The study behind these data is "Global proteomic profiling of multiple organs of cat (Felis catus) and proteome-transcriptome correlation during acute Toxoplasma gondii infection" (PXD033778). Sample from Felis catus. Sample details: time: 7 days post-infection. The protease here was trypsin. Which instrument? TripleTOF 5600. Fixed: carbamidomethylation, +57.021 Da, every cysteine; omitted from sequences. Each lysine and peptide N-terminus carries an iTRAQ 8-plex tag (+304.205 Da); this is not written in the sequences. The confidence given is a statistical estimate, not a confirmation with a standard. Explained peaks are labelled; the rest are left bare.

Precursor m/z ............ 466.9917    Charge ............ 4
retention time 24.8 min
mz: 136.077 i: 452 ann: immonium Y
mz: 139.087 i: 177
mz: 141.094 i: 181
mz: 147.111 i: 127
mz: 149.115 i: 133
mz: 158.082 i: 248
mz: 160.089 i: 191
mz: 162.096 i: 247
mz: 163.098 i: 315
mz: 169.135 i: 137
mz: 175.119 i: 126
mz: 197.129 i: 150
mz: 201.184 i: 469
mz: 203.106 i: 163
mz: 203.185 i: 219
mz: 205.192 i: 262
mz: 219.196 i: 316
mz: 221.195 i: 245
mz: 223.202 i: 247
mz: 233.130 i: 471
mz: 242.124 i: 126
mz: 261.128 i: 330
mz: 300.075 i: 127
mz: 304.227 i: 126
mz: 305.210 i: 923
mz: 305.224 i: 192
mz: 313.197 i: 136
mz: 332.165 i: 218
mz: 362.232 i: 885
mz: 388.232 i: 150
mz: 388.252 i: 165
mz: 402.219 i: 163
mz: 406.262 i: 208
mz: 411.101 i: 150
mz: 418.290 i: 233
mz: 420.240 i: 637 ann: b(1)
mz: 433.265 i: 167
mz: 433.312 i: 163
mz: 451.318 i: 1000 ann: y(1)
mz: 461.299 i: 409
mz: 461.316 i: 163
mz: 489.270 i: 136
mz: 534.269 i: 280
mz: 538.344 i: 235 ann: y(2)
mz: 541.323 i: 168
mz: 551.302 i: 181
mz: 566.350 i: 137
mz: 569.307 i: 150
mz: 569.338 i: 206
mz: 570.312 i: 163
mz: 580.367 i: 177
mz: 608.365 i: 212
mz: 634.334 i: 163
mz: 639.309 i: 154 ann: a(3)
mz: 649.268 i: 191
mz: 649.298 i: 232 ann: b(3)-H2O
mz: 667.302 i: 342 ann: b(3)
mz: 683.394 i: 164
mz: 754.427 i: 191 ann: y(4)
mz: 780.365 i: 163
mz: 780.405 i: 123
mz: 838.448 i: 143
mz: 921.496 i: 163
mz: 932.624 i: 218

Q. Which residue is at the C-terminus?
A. It is lysine (K).

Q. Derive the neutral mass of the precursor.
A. 1863.938 Da [(m/z − 1.00728) × 4].

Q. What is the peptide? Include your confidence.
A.
1. DCSLPYASESK (prob. 99%)

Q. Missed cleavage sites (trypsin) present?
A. None were missed.

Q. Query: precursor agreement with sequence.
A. A theoretical m/z of 466.9947 puts the error at -6.5 ppm.

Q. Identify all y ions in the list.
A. y1, y2 and y4.